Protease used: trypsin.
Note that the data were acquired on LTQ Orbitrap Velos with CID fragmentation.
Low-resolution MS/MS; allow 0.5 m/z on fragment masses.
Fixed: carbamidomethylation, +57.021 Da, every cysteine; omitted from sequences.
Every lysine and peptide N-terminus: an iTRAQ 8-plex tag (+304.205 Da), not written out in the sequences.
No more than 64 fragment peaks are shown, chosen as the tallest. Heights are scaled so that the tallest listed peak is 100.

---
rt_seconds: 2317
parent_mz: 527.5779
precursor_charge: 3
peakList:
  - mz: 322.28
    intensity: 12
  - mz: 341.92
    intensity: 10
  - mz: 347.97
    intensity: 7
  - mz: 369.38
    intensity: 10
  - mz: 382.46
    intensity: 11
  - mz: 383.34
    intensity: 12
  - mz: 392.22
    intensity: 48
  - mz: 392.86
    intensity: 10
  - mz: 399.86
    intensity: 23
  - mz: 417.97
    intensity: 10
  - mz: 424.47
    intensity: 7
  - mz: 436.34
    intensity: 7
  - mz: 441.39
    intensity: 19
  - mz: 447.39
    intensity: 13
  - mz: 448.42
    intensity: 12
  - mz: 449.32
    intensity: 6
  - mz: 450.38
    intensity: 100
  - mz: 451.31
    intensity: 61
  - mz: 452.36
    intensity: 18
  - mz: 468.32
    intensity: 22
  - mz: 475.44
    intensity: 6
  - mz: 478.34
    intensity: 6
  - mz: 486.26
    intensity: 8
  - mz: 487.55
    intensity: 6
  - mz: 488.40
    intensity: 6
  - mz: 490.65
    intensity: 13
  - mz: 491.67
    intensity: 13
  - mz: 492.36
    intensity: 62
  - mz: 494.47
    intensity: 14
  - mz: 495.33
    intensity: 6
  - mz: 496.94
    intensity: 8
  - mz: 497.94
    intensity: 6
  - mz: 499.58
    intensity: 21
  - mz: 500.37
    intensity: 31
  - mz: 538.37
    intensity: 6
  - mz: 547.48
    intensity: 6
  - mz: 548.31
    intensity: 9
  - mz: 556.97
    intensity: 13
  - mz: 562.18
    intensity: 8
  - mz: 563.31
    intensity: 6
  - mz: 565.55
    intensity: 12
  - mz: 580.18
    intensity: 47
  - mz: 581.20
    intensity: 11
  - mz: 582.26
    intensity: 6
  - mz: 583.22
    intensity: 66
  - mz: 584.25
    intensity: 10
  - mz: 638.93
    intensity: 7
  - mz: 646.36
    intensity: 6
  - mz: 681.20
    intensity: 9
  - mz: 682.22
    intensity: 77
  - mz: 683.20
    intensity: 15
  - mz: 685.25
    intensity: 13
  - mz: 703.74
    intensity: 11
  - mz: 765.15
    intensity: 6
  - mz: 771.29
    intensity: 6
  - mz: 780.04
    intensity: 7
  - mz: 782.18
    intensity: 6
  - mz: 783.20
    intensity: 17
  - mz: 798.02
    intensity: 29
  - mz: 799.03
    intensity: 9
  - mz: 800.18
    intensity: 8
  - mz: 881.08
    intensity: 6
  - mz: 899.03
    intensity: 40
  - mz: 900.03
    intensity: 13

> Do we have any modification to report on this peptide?
Yes. The peptide carries the following: dioxidation on W5 and oxidation on M8.

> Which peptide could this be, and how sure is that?
YDVTW[Dioxidation]EEM[Oxidation]R
Confidence: 0.90
Other possibilities: none

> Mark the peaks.
383.34 b4-H2O^2; 392.22 b4^2; 399.86 y5^2; 450.38 y6^2; 468.32 b1; 492.36 b5-H2O^2; 499.58 y7^2; 565.55 b6^2; 580.18 y4; 581.20 y4+i; 583.22 b2; 584.25 b2+i; 682.22 b3; 683.20 b3+i; 703.74 b8^2; 783.20 b4; 798.02 y5; 799.03 y5+i; 899.03 y6; 900.03 y6+i

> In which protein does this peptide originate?
ER membrane protein complex subunit 2 (Emc2, B0BNG0, Rattus norvegicus), residues 8 to 16.

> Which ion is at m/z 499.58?
What appears at m/z 499.58 is y7^2, namely the last 7 residues (VTWEEMR), charge 2+.